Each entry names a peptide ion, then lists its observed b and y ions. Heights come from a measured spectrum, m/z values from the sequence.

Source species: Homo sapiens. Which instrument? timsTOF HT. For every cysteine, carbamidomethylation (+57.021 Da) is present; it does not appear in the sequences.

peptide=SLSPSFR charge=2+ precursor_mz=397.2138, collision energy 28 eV
322.187=99 [y2]
409.219=384 [y3]
472.240=87 [b5]
506.272=616 [y4]
593.304=1000 [y5]
706.388=74 [y6]

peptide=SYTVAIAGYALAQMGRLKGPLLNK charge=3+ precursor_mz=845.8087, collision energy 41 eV
251.103=629 [b2]
261.156=196 [y2]
352.150=476 [b3]
374.240=312 [y3]
451.219=344 [b4]
522.256=381 [b5]
548.353=275 [y10^2]
584.377=254 [y5]
613.874=365 [y11^2]
635.340=143 [b6]
641.398=392 [y6]
706.377=201 [b7]
713.422=212 [y13^2]
769.964=492 [y14^2]
887.014=455 [y16^2]
915.525=175 [y17^2]
951.043=407 [y18^2]
1007.585=862 [y19^2]
1043.104=979 [y20^2]
1092.638=407 [y21^2]
1095.700=243 [y10]
1143.162=1000 [y22^2]
1226.740=233 [y11]
1354.799=206 [y12]

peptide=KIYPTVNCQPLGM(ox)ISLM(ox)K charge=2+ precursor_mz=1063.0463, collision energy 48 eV
405.250=1000 [b3]
494.264=841 [y4]
607.348=710 [y5]
702.419=551 [b6]
976.492=797 [b8]
1021.542=957 [y9]
1104.551=333 [b9]
1314.688=507 [b11]
1423.674=710 [y12]

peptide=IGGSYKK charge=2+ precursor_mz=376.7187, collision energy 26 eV
275.208=119 [y2]
315.166=100 [b4]
438.271=125 [y3]
525.303=107 [y4]
582.325=179 [y5]
606.325=95 [b6]
639.346=1000 [y6]

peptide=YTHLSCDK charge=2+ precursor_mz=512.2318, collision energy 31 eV
262.140=741 [y2]
402.177=314 [b3]
422.170=218 [y3]
509.202=336 [y4]
515.261=295 [b4]
602.293=345 [b5]
622.286=1000 [y5]
759.345=468 [y6]
860.393=236 [y7]